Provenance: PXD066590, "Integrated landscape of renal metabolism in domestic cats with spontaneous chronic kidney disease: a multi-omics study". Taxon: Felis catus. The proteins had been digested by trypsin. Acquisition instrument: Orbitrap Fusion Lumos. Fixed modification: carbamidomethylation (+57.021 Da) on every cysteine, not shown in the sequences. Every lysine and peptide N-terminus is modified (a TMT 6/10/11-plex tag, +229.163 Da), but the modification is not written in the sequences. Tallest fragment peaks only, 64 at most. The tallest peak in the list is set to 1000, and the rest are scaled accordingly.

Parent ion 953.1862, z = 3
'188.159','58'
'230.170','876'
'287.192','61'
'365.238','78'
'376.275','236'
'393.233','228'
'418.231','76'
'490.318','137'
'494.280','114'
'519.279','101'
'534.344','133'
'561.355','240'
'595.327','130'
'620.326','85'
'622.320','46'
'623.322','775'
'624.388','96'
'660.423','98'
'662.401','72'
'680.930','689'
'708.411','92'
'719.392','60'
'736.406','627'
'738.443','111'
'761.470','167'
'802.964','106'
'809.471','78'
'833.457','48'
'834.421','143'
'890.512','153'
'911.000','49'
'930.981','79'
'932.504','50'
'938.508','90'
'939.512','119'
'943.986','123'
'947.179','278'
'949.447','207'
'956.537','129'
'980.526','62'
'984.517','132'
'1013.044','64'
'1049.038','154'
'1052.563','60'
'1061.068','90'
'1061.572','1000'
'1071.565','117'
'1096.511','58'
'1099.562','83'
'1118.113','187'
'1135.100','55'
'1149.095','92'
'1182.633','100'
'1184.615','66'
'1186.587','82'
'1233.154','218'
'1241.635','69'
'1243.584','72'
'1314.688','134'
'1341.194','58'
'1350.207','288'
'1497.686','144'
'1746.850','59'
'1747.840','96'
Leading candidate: YTELPFGSEEDLKETVANK
Match confidence: 99%
PTMs: only the fixed ones; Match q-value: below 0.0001; Protein match: Cathepsin S (CTSS, A0ABI7ZVM4); Protein positions: 239-257; Precursor neutral mass: 2856.537 Da; Order not fixed by the main ion series: S8-E9
Matched peaks:
ion	m/z
tag ion	230.170
a1+	365.238
y1+	376.275
b1+	393.233
y2+	490.318
b2+	494.280
y3+	561.355
a3+	595.327
b3+	623.322
y7++	624.388
y4+	660.423
y8++	680.930
a4+	708.411
b4+	736.406
y9++	738.443
y5+	761.470
y10++	802.964
b5+	833.457
y6+	890.512
y12++	911.000
y13++	939.512
precursor-H2O+++	947.179
b6+	980.526
b13++	984.517
y14++	1013.044
b14++	1049.038
y15-H2O++	1052.563
y15++	1061.572
b15++	1099.562
y16++	1118.113
b16++	1149.095
y17++	1182.633
b17++	1184.615
y18++	1233.154
b18++	1241.635
b11+	1497.686